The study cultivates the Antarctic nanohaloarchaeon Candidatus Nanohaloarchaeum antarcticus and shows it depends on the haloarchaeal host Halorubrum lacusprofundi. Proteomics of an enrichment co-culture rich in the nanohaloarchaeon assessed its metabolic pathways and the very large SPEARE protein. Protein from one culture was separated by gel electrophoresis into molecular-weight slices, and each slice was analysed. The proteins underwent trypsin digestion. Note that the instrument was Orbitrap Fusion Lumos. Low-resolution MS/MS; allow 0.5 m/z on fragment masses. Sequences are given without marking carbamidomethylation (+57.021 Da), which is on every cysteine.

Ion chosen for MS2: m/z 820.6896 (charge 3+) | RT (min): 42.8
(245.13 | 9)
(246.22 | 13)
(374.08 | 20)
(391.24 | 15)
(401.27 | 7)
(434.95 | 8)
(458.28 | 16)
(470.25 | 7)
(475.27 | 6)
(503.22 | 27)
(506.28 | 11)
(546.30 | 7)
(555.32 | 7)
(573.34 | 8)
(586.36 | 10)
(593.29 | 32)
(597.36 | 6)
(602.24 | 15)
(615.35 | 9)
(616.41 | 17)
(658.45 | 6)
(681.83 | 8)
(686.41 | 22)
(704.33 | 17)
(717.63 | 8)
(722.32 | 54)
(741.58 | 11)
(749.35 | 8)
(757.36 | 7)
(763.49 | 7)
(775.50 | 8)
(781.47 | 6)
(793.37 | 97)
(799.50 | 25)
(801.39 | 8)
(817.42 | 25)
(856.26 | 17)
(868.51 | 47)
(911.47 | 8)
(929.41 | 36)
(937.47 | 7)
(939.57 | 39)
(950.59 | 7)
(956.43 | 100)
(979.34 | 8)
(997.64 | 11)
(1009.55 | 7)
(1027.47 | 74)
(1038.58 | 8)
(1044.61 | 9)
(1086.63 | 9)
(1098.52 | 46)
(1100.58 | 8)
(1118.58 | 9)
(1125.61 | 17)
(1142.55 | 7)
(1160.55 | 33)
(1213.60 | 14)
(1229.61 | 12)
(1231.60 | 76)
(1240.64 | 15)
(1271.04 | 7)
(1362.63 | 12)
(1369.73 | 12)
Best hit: IGDDTLAMLDDAMAAYAESDSER - confident
PTMs: none
Formula: C100H158N26O42S2
Monoisotopic mass: 2459.0468 Da
Precursor mass error: +0.1 ppm
Bonds covered: 14 of 22
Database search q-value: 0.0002
Measured neutral mass: 2459.047 Da
Order not shown by the fragments: I1-D4, T5-L6, L9-D11, S21-R23
Fragment ions: y3 at 391.24 | b4 at 401.27 | y4 at 506.28 | y5 at 593.29 | b6-H2O at 597.36 | b6 at 615.35 | b12 2+ at 616.41 | a7 at 658.45 | b13 2+ at 681.83 | b7 at 686.41 | y6-H2O at 704.33 | b14 2+ at 717.63 | y6 at 722.32 | y7-H2O at 775.50 | y7 at 793.37 | b8-H2O at 799.50 | b8 at 817.42 | y8 at 956.43 | y9-H2O at 1009.55 | y9 at 1027.47 | y10 at 1098.52 | b11-H2O at 1142.55 | b11 at 1160.55 | b12-H2O at 1213.60 | y11 at 1229.61 | b12 at 1231.60 | b13 at 1362.63